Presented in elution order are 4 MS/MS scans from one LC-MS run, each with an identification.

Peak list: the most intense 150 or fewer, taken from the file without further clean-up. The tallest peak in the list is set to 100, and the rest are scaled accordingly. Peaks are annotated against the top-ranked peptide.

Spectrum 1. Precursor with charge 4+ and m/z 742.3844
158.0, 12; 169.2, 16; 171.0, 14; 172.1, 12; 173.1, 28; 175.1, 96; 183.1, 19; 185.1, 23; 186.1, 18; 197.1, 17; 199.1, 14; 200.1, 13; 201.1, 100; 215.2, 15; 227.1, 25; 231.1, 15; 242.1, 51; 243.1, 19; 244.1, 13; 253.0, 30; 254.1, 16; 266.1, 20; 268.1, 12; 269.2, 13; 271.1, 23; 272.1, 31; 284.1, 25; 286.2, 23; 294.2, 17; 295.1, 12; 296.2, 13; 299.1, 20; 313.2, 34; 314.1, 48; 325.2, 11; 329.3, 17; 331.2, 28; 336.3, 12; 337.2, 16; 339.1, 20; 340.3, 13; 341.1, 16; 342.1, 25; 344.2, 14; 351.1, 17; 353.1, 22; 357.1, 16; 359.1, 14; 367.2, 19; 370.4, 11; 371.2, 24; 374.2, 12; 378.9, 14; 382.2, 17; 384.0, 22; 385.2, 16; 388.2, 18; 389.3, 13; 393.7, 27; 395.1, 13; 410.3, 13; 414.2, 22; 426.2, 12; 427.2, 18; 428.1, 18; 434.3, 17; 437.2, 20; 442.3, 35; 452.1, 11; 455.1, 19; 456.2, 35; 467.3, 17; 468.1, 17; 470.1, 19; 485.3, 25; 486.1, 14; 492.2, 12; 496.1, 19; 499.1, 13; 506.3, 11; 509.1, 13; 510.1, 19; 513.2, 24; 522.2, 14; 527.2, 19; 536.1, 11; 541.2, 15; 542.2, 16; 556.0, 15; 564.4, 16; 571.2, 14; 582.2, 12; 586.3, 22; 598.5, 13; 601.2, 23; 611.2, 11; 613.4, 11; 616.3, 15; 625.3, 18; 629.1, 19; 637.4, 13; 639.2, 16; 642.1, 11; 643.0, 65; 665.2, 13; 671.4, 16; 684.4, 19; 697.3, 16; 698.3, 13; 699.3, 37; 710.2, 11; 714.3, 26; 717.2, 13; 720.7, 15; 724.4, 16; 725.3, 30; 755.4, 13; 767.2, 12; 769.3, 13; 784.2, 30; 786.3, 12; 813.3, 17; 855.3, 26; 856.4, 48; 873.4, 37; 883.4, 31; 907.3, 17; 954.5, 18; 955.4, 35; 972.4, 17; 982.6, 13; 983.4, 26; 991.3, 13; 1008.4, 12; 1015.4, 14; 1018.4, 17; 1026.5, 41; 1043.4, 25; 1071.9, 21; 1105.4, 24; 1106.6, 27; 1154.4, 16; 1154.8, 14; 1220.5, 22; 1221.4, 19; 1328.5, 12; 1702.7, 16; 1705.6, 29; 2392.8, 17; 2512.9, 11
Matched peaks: y1 = 175.1; b6 2+ = 336.3; b8 2+ = 442.3; y4-H2O or b9 2+ = 492.2; y4 = 510.1; b5-NH3 = 541.2; y5 = 639.2; b6 = 671.4; y6 or b7-NH3 = 767.2; b7 = 784.2; b8 = 883.4; b9 = 982.6; y9 = 1008.4; y10 = 1105.4; y11 = 1220.5; y11 iso1 = 1221.4
Candidate: GNDDRLLVVIGPC[Carbamidomethyl]SIHDPVAAKEYATR
Confidence: 98%
Mass error: +0.2 ppm; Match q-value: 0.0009; Organism: Escherichia coli; Order not shown by the fragments: G1-L6, I10-H16, V19-K22, Y24-T26

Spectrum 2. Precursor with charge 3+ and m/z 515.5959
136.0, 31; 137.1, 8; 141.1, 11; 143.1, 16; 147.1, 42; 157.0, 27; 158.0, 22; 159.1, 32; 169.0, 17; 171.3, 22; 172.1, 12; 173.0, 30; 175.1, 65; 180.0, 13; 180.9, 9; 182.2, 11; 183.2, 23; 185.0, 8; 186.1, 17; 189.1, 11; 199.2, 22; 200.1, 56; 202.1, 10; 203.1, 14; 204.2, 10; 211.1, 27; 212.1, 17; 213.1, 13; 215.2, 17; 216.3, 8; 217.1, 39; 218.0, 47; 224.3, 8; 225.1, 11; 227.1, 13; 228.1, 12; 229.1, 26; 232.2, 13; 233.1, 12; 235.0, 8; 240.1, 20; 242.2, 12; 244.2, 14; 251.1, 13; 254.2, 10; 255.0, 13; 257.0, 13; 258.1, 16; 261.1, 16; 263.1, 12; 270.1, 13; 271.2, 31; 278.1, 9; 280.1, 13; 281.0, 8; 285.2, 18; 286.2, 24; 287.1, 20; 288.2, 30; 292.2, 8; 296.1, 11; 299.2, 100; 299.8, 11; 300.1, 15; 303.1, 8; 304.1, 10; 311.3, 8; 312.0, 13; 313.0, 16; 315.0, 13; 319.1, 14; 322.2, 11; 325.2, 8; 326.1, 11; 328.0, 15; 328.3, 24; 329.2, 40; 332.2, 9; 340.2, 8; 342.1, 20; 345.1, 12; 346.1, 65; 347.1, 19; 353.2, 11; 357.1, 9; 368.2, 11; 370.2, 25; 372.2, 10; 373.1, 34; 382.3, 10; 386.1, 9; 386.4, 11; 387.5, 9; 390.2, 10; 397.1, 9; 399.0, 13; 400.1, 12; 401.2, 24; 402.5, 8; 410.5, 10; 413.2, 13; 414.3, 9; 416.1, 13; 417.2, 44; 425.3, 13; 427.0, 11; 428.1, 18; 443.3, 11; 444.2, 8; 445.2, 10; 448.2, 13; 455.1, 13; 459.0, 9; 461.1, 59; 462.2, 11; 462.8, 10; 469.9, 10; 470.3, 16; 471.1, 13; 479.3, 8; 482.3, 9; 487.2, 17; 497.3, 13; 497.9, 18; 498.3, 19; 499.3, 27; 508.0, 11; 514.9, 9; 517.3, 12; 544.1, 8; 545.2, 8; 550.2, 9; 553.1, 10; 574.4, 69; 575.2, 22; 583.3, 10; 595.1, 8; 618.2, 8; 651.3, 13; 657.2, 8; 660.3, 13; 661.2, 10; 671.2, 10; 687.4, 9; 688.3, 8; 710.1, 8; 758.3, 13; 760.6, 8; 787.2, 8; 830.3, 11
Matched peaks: y1 = 175.1; a2 = 217.1; b2-H2O = 227.1; y3 = 346.1; b3 = 373.1; y4 = 461.1; y4 iso1 = 462.2; y5 = 574.4; y6 = 687.4; y7 = 758.3; b7 = 787.2
Candidate: MLQEAVDALLDNGR
Confidence: 98%
Mass error: -0.4 ppm; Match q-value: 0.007; Organism: Escherichia coli; Order not shown by the fragments: M1-Q3, E4-D7, N12-G13

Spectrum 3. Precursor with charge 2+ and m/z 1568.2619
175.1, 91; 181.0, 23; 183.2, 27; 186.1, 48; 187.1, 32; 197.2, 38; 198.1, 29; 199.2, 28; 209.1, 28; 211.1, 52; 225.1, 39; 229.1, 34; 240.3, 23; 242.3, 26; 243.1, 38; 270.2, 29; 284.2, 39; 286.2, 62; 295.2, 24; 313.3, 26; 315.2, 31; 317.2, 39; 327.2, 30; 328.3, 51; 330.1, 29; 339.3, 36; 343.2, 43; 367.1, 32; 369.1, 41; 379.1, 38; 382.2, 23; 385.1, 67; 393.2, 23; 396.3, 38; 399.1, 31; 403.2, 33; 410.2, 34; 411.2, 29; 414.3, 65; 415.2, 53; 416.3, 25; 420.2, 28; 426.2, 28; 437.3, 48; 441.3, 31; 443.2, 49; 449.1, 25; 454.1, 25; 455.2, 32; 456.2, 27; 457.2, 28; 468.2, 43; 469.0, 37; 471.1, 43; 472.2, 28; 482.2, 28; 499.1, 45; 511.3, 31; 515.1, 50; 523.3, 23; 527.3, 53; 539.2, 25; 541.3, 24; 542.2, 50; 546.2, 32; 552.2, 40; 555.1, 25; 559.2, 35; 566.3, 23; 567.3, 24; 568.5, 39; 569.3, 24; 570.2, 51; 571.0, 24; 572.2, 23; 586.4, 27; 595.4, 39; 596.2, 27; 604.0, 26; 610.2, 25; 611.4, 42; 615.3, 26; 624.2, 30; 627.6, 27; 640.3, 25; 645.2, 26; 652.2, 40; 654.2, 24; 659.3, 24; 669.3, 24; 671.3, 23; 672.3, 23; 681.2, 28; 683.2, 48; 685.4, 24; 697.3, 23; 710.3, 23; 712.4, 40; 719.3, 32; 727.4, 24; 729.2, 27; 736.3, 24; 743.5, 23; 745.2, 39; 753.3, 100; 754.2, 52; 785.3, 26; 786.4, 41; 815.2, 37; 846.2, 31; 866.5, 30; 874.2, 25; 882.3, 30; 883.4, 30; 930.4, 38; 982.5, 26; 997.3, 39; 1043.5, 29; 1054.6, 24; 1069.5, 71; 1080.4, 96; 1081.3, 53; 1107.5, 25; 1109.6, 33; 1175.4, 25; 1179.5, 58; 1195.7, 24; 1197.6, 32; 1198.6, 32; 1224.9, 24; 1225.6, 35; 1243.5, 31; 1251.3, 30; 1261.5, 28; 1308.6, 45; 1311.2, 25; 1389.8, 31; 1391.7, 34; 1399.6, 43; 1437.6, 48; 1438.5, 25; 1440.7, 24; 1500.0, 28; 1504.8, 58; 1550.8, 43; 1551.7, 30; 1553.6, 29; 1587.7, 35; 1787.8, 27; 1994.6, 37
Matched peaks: y1 = 175.1; b4-H2O = 396.3; b4 = 414.3; y3-NH3 = 420.2; y3 = 437.3; b5-NH3 = 454.1; b5 = 471.1; b6-H2O = 552.2; b6 = 570.2; b7 = 683.2; y6-NH3 = 736.3; y6 = 753.3; y6 iso1 = 754.2; b9-NH3 = 866.5; y7 = 882.3; y9 = 1080.4; y9 iso1 = 1081.3; b11-H2O = 1109.6; y10 = 1195.7; y11 = 1308.6; y12 = 1437.6; y12 iso1 = 1438.5
Candidate: VGKEGVITVEDGTGLQDELDVVEGMQFDR
Confidence: 90%
Mass error: +0.5 ppm; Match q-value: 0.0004; Organism: Escherichia coli; Order not shown by the fragments: V1-E4, T8-D17, G24-Q26, F27-D28

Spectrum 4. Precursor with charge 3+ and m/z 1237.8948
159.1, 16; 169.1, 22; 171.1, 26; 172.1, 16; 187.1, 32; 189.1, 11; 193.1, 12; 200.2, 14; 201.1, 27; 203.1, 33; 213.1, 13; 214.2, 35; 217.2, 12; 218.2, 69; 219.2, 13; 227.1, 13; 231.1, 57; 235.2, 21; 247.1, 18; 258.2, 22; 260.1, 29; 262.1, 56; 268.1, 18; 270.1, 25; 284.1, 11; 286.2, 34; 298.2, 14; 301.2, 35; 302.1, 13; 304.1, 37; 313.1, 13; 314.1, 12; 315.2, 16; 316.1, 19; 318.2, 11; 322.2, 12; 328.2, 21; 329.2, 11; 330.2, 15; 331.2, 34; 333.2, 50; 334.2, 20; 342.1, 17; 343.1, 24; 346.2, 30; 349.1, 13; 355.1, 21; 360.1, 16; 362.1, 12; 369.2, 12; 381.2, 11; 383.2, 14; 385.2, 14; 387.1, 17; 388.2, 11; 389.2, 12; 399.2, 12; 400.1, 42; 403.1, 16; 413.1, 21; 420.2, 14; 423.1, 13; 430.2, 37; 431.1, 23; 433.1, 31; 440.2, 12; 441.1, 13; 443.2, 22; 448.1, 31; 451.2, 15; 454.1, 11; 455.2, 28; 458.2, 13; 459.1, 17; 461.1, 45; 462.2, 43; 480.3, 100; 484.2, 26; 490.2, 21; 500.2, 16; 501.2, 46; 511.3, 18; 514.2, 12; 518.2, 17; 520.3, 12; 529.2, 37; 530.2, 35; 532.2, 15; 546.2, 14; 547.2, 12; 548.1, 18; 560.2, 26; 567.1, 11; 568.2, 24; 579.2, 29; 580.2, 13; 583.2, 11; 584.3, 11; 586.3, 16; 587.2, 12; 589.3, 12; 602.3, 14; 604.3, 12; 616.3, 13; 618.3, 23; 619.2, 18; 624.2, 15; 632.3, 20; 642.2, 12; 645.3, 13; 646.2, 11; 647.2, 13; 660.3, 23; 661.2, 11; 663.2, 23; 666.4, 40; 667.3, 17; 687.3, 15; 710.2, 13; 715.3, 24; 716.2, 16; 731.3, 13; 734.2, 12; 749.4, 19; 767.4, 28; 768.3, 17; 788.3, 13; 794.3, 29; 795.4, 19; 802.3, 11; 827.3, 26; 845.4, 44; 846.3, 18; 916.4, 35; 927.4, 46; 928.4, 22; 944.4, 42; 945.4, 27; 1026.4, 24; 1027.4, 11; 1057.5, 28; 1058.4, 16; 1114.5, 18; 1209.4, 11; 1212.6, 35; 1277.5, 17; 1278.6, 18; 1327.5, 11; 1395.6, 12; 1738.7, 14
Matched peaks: y2-H2O = 200.2; b3 = 214.2; y2 = 218.2; y3-H2O or a4 = 315.2; y3-NH3 = 316.1; y3 = 333.2; b4 = 343.1; b5 = 400.1; y4 = 480.3; a6 = 501.2; b6-H2O = 511.3; b6 = 529.2; y5 = 579.2; y5 iso1 = 580.2; a7 = 632.3; b7 = 660.3; b7 iso1 = 661.2; y6 = 666.4; y6 iso1 = 667.3; y7-H2O = 749.4; y7 = 767.4; y7 iso1 = 768.3; b8 = 788.3; b9 = 845.4; b9 iso1 = 846.3; y8 = 927.4; y8 iso1 = 928.4; b10 = 944.4; b10 iso1 = 945.4; y9 = 1026.4; y9 iso1 = 1027.4; b11 = 1057.5; b11 iso1 = 1058.4; b12 = 1114.5; y11 = 1212.6
Candidate: AAAEGEMKGVLGYTEDDVVSTDFNGEVC[Carbamidomethyl]TSVFDAK
Confidence: 99%
Mass error: +0.6 ppm; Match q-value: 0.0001; Organism: Escherichia coli; Order not shown by the fragments: Y13-N24, G25-E26, A34-K35

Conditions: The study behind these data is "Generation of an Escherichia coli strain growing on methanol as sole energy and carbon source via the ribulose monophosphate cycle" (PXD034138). Sample source (organism): Escherichia coli. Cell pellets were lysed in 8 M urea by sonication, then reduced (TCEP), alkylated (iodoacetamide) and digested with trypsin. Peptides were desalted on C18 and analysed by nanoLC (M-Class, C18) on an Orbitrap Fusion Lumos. The sample: material: cells. Enzymatic digestion was performed using trypsin. Mass spectrometer used: Orbitrap Fusion Lumos. MS2 resolution: low (0.5 m/z tolerance).